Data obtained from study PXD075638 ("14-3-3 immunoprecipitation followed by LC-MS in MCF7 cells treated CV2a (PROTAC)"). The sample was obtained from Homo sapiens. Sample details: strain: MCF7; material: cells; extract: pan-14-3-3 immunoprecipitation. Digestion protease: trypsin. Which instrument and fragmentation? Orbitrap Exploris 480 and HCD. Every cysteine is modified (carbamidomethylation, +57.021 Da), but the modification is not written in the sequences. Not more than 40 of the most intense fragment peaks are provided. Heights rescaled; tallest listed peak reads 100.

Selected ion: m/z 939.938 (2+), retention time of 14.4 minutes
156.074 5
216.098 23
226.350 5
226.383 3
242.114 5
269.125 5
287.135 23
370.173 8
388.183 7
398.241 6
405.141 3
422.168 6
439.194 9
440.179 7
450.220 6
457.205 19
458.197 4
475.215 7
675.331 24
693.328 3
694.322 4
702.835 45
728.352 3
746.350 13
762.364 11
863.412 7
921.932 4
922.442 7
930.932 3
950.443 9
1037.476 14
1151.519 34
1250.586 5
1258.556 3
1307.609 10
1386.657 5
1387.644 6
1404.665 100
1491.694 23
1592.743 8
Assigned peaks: 450.220 = y4, 675.331 = y6, 762.364 = y7, 863.412 = y8, 950.443 = y9, 1037.476 = y10, 1151.519 = y11, 1250.586 = y12, 1307.609 = y13, 1404.665 = y14, 702.835 = y14(2+), 1491.694 = y15, 746.350 = y15(2+), 1592.743 = y16, 216.098 = b2, 287.135 = b3, 388.183 = b4, 475.215 = b5, 728.352 = b8, 1386.657 = y14-18, 1387.644 = y14-17, 694.322 = y14-17(2+), 269.125 = b3-18, 370.173 = b4-18, 457.205 = b5-18, 930.932 = precursor-18(2+), 242.114 = internal SPG
Peptide: TNATSPGVNSSTSPQSTDK (prob. 99%)
Calculated mass: 1877.8603 Da | Bond coverage: 13 of 18 | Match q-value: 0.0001 | Taxon: Homo sapiens | Measured neutral mass: 1877.861 Da | Residues whose order the peaks leave open: T1-N2, P14-Q15, S16-K19